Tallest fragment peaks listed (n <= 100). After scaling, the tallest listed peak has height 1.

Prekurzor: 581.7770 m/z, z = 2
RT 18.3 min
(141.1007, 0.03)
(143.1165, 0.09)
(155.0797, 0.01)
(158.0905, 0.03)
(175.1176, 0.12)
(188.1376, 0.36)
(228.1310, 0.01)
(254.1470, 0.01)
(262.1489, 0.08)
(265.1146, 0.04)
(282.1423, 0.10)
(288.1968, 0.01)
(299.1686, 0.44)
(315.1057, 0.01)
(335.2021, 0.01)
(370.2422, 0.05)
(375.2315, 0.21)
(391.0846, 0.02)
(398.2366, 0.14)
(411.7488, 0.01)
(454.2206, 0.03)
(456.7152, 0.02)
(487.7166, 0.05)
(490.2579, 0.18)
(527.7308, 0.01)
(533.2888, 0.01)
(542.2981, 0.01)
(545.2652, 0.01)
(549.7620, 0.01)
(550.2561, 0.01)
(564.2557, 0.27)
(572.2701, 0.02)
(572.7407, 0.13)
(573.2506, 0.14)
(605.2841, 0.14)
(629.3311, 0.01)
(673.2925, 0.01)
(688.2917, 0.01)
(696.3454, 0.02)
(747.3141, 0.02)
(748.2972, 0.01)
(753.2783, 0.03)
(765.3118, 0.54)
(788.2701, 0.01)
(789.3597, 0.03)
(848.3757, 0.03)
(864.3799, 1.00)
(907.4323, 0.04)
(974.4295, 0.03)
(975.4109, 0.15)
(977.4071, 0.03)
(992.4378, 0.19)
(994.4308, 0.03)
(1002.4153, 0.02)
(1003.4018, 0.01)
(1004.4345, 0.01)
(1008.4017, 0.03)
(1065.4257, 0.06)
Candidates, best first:
  [Acetyl]-KQVC[Carbamidomethyl]DDISR	fairly confident, 90%
  K[Acetyl]QVC[Carbamidomethyl]DDISR	doubtful, 5%
Too few site-determining ions to place the modification firmly.
Formula: C46H79N15O18S; Calculated mass: 1161.5448 Da; Protein: Steroid receptor RNA activator 1 (SRA1, Q9HD15); Species: Homo sapiens
Fragment matches, assuming the first: 143.1165 a1, 158.0905 y1-NH3, 175.1176 y1, 228.1310 internal QV, 262.1489 y2, 282.1423 b2-NH3, 299.1686 b2, 370.2422 a3, 375.2315 y3, 398.2366 b3, 487.7166 y8-H2O++, 490.2579 y4, 605.2841 y5, 673.2925 b5, 765.3118 y6, 864.3799 y7, 974.4295 y8-H2O, 975.4109 y8-NH3, 992.4378 y8

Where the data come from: The sample was prepared from Homo sapiens. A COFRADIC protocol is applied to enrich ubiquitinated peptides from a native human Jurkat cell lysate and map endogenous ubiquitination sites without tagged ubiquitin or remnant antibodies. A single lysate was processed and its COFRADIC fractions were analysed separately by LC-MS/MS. Recorded for this sample: run type: fraction series; strain: Jurkat; material: cell lysate; extract: ubiquitinated peptides (COFRADIC enrichment); method: Q Exactive. enzyme=trypsin. Ions fragmented via HCD.